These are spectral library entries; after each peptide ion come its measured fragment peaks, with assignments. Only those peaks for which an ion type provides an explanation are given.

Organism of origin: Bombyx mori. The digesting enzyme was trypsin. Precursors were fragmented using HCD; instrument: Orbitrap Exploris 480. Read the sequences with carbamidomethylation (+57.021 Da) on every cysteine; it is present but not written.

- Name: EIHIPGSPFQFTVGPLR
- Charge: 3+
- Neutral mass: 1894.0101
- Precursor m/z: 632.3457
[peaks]
155.082 | 75 [PG internal]; 175.119 | 254 [y1]; 215.140 | 44 [a2]; 217.134 | 252 [PF-CO internal]; 221.129 | 65 [FT-CO internal];
223.156 | 67 [IH-CO internal]; 231.113 | 77 [FT-H2O internal]; 242.114 | 102 [PGS internal]; 245.129 | 132 [PF internal]; 248.140 | 45 [FQ-CO internal];
249.125 | 39 [FT internal]; 251.151 | 123 [IH internal]; 271.177 | 34 [y5(2+)]; 276.135 | 68 [FQ internal]; 358.691 | 55 [b7-H2O(2+)];
362.182 | 188 [b3-H2O]; 368.231 | 104 [y3-NH3]; 373.188 | 251 [PFQ internal]; 380.194 | 853 [b3]; 385.256 | 210 [y3];
407.216 | 132 [b8-H2O(2+)]; 416.221 | 187 [b8(2+)]; 425.252 | 164 [y4-NH3]; 442.279 | 956 [y4]; 450.260 | 126 [y8-H2O(2+)];
465.284 | 105 [a4]; 475.267 | 173 [b4-H2O]; 486.236 | 43 [PGSPF internal]; 493.278 | 767 [b4]; 524.326 | 37 [y5-NH3];
541.347 | 674 [y5]; 553.789 | 56 [b10(2+)]; 614.297 | 108 [PGSPFQ internal]; 621.307 | 35 [PFQFT internal]; 642.396 | 900 [y6];
647.354 | 59 [b6]; 716.375 | 463 [b7-H2O]; 734.386 | 459 [b7]; 789.464 | 999 [y7]; 899.518 | 95 [y8-H2O];
900.497 | 237 [y8-NH3]; 917.523 | 457 [y8]; 950.508 | 46 [a9]; 978.506 | 149 [b9]; 1064.589 | 116 [y9];
1106.565 | 119 [b10]
//
Certainty: high, 99%

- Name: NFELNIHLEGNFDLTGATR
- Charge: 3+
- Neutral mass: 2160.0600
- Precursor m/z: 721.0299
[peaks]
175.119 | 213 [y1]; 234.124 | 999 [a2]; 245.093 | 126 [b2-NH3]; 262.119 | 303 [b2]; 339.165 | 95 [ELN-H2O internal];
357.178 | 154 [ELN internal]; 391.161 | 162 [b3]; 404.227 | 291 [y4]; 478.281 | 76 [LNIH internal]; 505.276 | 419 [y5];
618.361 | 389 [y6]; 715.857 | 209 [y13(2+)]; 733.387 | 303 [y7]; 880.454 | 162 [y8]; 885.966 | 119 [y16(2+)];
941.484 | 84 [y17-H2O(2+)]; 950.482 | 153 [y17(2+)]; 994.496 | 90 [y9]; 1051.520 | 302 [y10]; 1180.563 | 392 [y11];
1293.648 | 347 [y12]; 1430.710 | 216 [y13]
//
Certainty: high, 99%